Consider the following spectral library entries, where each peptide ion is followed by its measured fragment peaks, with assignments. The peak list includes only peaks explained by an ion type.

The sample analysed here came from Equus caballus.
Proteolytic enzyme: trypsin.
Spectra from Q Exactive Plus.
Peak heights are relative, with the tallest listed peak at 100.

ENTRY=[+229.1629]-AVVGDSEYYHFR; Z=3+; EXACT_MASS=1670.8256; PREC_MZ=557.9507
# ProductMz	INTENSITY	annotation
102.055	32	immonium E
110.071	52	immonium H
120.081	25	immonium F
136.076	88	immonium Y
175.119	25	y1
230.129	11	y3++
230.170	100	tag ion
273.212	8	a1
301.207	21	b1
322.187	15	y2
372.280	9	a2
400.275	38	b2
459.243	21	y3
499.345	15	b3
622.308	22	y4
671.392	27	b5
758.419	12	b6
785.366	16	y5
887.458	9	b7
Probability: 99%

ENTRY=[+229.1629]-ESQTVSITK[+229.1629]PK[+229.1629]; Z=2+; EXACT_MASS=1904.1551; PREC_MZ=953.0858
# ProductMz	INTENSITY	annotation
230.170	100	tag ion
359.211	17	b1
376.275	30	y1
446.248	5	b2
455.320	4	y2-H2O
473.327	42	y2
546.307	5	a3
574.301	9	b3
675.353	11	b4
716.924	12	b9++
774.422	11	b5
861.460	10	b6
931.628	10	y4
944.079	7	parent-H2O++
1075.567	5	b8
1131.750	6	y6
1331.852	5	y8
1432.841	7	b9
Probability: 99%

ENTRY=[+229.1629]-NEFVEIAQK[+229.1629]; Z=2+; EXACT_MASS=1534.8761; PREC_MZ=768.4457
# ProductMz	INTENSITY	annotation
102.055	2	immonium E
120.081	8	immonium F
229.118	3	int. VE
230.170	100	tag ion
316.218	8	a1
344.212	26	b1
376.275	39	y1
445.260	19	a2
473.256	45	b2
487.311	4	y2-NH3
504.333	23	y2
575.371	31	y3
592.327	10	a3
620.323	33	b3
688.455	18	y4
691.400	6	a4
719.391	27	b4
759.437	9	parent-H2O++
759.931	17	parent-NH3++
799.481	3	y5-H2O
817.496	20	y5
820.442	6	a5
831.413	3	b5-NH3
848.433	48	b5
916.567	14	y6
933.518	4	a6
961.518	21	b6
1032.557	16	b7
1063.637	11	y7
1160.603	7	b8
1192.682	6	y8
Probability: 99%

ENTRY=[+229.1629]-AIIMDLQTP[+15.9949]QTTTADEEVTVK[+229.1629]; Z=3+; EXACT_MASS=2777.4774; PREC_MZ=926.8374
# ProductMz	INTENSITY	annotation
101.071	18	immonium Q
102.055	8	immonium E
230.170	78	tag ion
273.212	11	a1
301.207	16	b1
376.275	100	y1
414.294	23	b2
475.344	31	y2
527.378	32	b3
576.393	67	y3
658.411	12	b4
675.459	26	y4
773.440	51	b5
804.502	23	y5
886.525	25	b6
933.535	16	y6
1014.578	30	b7
1030.560	17	y7-H2O
1048.567	22	y7
1115.630	50	b8
1119.616	9	y8
Probability: 99%

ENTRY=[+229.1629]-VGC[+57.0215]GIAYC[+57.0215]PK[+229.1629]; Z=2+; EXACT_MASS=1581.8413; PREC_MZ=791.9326
# ProductMz	INTENSITY	annotation
133.043	6	immonium C(cam)
136.076	11	immonium Y
230.170	100	tag ion
301.242	13	a1
329.238	15	b1
376.276	14	y1
386.262	5	b2
473.328	33	y2
546.292	4	b3
603.311	10	b4
633.357	10	y3
716.398	8	b5
759.441	4	a6
782.915	4	parent-H2O++
787.435	11	b6
796.417	6	y4
867.456	7	y5
950.497	7	b7
1082.533	3	a8
1110.524	9	b8
1254.627	6	y9
Probability: 90%